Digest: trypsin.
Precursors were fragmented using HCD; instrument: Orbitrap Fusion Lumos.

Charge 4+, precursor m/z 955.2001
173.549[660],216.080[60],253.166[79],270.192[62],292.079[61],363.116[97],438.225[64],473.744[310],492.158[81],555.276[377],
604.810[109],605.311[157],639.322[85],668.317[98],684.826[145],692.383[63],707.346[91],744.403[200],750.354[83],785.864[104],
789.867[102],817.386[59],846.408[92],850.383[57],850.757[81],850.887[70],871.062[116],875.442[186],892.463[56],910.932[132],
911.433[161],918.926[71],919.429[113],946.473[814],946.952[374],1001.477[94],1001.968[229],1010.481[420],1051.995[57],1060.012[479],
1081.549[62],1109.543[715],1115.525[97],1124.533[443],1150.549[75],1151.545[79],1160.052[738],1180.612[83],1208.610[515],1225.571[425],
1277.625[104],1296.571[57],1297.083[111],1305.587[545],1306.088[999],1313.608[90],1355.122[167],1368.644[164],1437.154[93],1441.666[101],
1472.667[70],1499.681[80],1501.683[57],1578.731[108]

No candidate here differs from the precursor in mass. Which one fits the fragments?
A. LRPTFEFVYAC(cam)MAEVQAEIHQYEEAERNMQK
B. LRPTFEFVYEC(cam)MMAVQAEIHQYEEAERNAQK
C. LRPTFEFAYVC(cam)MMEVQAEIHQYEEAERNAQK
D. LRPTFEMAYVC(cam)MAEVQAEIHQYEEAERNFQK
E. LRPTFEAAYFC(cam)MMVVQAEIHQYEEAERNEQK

The peptide is LRPTFEMAYVC(cam)MAEVQAEIHQYEEAERNFQK (D). Match counts for b and y ions: 3 for A, 5 for B, 5 for C, 32 for D and 4 for E.

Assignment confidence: confident
Interpreted peaks: 253.166 (b_2-NH3), 270.192 (b_2), 292.079 (int(C(cam)M)), 363.116 (int(C(cam)MA)), 438.225 (b_7^2), 473.744 (b_8^2), 492.158 (int(C(cam)MAE)), 555.276 (b_9^2), 604.810 (b_10^2), 605.311 (b_10^2+i), 684.826 (b_11^2), 692.383 (y_5), 744.403 (b_6), 785.864 (b_13^2), 789.867 (y_12^2), 817.386 (y_20^3), 846.408 (y_13^2), 850.383 (b_14^2), 850.887 (b_14^2+i), 875.442 (b_7), 892.463 (y_7), 910.932 (y_14^2), 911.433 (y_14^2+i), 946.473 (b_8), 1001.477 (y_16-H2O^2), 1001.968 (y_16-NH3^2), 1010.481 (y_16^2), 1060.012 (y_17^2), 1081.549 (a_9), 1109.543 (b_9), 1115.525 (y_18-H2O^2), 1124.533 (y_18^2), 1150.549 (y_9), 1151.545 (y_19-NH3^2), 1160.052 (y_19^2), 1180.612 (a_10), 1208.610 (b_10), 1225.571 (y_20^2), 1297.083 (y_21-NH3^2), 1305.587 (y_21^2), 1306.088 (y_21^2+i), 1313.608 (y_10), 1355.122 (y_22^2), 1368.644 (b_11), 1441.666 (y_11), 1499.681 (b_12), 1578.731 (y_12)